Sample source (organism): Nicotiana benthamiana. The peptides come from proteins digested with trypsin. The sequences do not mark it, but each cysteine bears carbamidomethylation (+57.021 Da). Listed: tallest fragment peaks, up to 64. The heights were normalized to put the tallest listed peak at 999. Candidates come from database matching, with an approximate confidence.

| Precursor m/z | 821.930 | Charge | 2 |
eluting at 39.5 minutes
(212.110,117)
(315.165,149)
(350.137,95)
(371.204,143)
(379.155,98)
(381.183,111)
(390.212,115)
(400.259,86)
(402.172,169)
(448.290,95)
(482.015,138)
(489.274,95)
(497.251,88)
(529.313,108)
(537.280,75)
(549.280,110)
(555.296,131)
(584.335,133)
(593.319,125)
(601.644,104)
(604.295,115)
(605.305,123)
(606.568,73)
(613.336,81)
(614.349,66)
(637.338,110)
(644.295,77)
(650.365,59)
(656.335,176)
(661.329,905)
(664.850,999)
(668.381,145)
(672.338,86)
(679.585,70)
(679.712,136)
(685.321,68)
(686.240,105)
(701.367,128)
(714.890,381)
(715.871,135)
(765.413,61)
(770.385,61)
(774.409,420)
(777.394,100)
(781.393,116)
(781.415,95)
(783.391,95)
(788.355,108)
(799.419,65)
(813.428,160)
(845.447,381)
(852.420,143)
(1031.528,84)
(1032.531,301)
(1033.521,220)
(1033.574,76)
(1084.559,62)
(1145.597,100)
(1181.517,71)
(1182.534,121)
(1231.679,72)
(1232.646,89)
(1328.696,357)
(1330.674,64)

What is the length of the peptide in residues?
A total of 15 residues.

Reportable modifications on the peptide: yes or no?
Modifications to report: none.

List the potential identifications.
1) TNVPSIWAIGDVTNR | high, 99%

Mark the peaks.
390.212 → y3
489.274 → y4
604.295 → y5
661.329 → y6
774.409 → y7
845.447 → y8
1031.528 → y9
1328.696 → y12
664.850 → y12++
315.165 → b3
644.295 → y6-NH3
656.335 → y12-NH3++
781.393 → b7-NH3
852.420 → b8-NH3
813.428 → precursor-NH3++
555.296 → internal PSIWA

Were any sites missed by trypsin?
Missed cleavages: none.

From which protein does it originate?
Glutathione reductase (LOC104234154, A0A1U7X1E6, Nicotiana sylvestris), residues 344 to 358; it is shared, with other genes numbering 2.

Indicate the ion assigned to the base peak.
The signal at m/z 664.850 corresponds to y12++, namely the last 12 residues (PSIWAIGDVTNR), charge 2+.